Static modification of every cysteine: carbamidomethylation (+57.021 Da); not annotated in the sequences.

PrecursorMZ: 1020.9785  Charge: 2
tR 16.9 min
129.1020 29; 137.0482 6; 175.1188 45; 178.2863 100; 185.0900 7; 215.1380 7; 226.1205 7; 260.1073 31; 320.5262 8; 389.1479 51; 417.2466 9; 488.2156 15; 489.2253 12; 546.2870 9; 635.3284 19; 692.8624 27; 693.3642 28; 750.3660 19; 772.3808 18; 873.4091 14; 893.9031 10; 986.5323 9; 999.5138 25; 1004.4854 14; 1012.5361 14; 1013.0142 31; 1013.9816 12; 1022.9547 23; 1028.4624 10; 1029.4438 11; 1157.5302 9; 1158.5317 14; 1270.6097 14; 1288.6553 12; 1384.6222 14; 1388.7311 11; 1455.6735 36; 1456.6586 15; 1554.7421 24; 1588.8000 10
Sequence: MQEVVANLQYDDGSGMKR 90%
Mods: none
Formula: C84H137N25O30S2
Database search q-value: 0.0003
Source protein: DNA damage-binding protein 1 (Ddb1, Q3U1J4)
Residues: 1105-1122
Order not shown by the fragments: M1-Q2, V5-N7, L8-Q9, Y10-D11, G13-K17
Assigned peaks: y_1 +R (175.1188), y_6 (635.3284), y_7 +D (750.3660), y_9 +YD (1028.4624), b_2 +MQ (260.1073), b_3 +E (389.1479), b_4 +V (488.2156), b_7 +VAN (772.3808)

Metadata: Source species: Mus musculus. Recorded for this sample: material: chromatoid body from testis; genotype: Smg6 germ-cell conditional knockout (Ngn3-Cre); extract: DDX4 immunoprecipitation (chromatoid body isolation). The enzyme used for digestion was trypsin. Instrument: LTQ Orbitrap Elite, HCD.